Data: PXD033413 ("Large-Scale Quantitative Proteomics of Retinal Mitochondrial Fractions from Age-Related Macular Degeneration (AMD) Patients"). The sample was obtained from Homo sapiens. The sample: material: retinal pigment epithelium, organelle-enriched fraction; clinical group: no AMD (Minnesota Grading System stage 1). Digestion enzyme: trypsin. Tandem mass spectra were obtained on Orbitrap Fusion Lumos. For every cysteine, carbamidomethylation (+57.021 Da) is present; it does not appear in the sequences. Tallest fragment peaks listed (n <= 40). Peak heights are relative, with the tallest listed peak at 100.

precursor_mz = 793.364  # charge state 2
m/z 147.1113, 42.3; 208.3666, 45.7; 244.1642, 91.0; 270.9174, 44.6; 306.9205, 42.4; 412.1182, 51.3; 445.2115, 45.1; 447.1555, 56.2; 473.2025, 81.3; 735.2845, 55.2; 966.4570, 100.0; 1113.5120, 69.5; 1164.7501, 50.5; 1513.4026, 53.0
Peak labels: 147.1113 y1 +K, 244.1642 y2 +P, 966.4570 y8, 1113.5120 y9 +F, 473.2025 b4, 735.2845 b6 +FD
Interpretation: (pyro)-QDVFFDMEAYLPK
Estimated confidence: 0.90
Mods: cyclisation to pyroglutamate on the N-terminus
Formula: C75H104N14O22S
Share of listed intensity explained: 53%
Bond coverage: 5 of 12
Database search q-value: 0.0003
Source protein: Transmembrane protein 120B (TMEM120B, A0PK00)
Position in protein: 87-99
Taxon: Homo sapiens
Order taken from the database: Q1-F4, M7-L11